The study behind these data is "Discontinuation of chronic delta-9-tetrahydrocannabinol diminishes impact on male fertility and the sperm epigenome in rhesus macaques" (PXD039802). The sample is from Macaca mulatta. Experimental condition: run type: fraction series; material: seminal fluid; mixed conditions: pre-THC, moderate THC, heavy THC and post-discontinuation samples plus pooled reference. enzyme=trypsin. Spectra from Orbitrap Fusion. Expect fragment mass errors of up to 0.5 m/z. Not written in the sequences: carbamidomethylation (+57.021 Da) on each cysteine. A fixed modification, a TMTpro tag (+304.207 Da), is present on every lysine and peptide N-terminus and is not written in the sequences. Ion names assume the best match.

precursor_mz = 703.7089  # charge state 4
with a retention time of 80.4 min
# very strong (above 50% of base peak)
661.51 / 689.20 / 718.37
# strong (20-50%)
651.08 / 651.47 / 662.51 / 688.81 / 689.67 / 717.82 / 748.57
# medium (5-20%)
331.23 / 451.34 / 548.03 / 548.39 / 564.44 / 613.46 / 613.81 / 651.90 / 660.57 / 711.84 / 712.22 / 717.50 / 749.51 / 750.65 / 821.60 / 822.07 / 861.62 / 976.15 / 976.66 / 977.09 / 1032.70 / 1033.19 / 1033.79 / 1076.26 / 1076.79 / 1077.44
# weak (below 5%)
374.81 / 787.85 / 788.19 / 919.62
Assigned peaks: {"331.23": "y3^2", "374.81": "y4^2", "451.34": "y1", "564.44": "y2", "613.81": "b8^3", "651.08": "b9^3", "661.51": "y3", "662.51": "y3+i", "689.20": "b10^3", "717.82": "b11^3", "748.57": "y4", "749.51": "y4+i", "788.19": "b13^3", "821.60": "b6^2", "822.07": "y12^2", "861.62": "y5", "919.62": "b8^2", "976.15": "b9^2", "1032.70": "b10^2", "1076.26": "b11^2"}
Suggested sequence: KKEETIPVIISPLK
Estimated probability: 99%
Modifications: only the fixed ones | Elemental formula: C106[13C]28H231N21[15N]8O33 | Calculated mass: 2810.7991 Da | Share of listed intensity explained: 51% | Neutral mass: 2810.806 Da